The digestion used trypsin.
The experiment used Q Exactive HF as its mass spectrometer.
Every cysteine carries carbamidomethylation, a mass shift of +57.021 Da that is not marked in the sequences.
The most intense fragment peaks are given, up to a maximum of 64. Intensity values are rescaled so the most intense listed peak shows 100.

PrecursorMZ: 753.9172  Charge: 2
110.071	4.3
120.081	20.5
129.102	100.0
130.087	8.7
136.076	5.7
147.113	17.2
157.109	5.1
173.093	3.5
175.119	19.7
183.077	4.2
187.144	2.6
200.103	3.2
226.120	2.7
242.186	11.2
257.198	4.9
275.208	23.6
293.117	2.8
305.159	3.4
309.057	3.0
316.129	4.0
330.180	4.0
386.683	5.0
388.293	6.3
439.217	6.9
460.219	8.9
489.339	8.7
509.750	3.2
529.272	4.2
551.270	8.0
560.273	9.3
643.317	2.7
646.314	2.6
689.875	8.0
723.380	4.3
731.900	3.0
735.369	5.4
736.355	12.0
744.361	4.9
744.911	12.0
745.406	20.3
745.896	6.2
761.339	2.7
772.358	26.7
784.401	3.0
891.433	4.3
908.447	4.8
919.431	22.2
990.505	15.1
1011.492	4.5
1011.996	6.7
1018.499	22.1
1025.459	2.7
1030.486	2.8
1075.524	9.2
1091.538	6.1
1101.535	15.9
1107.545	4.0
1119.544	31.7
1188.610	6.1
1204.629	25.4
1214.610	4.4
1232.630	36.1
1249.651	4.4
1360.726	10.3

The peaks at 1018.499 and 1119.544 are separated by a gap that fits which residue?
The step is 101.045; threonine (T) has residue mass 101.048 and matches it.

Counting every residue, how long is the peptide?
The peptide has 13 residues.

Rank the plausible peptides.
RTAAENEFVTLKK, probability 99%

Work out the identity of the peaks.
{"147.113": "y1", "275.208": "y2", "388.293": "y3", "489.339": "y4", "529.272": "b5", "643.317": "b6", "772.358": "b7", "386.683": "b7²⁺", "919.431": "b8", "460.219": "b8²⁺", "1018.499": "b9", "509.750": "b9²⁺", "1119.544": "b10", "560.273": "b10²⁺", "1232.630": "b11", "1360.726": "b12", "129.102": "y1-H2O", "130.087": "y1-NH3", "257.198": "y2-H2O", "1101.535": "b10-H2O", "551.270": "b10-H2O²⁺", "1214.610": "b11-H2O", "744.361": "a7", "891.433": "a8", "990.505": "a9", "1204.629": "a11", "744.911": "parent-H2O²⁺", "745.406": "parent-NH3²⁺", "173.093": "internal TA", "242.186": "internal LK", "120.081": "imm F"}

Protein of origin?
Keratin, type II cytoskeletal 6A (KRT6A, P02538), residues 260 to 272 (shared; other genes: 3).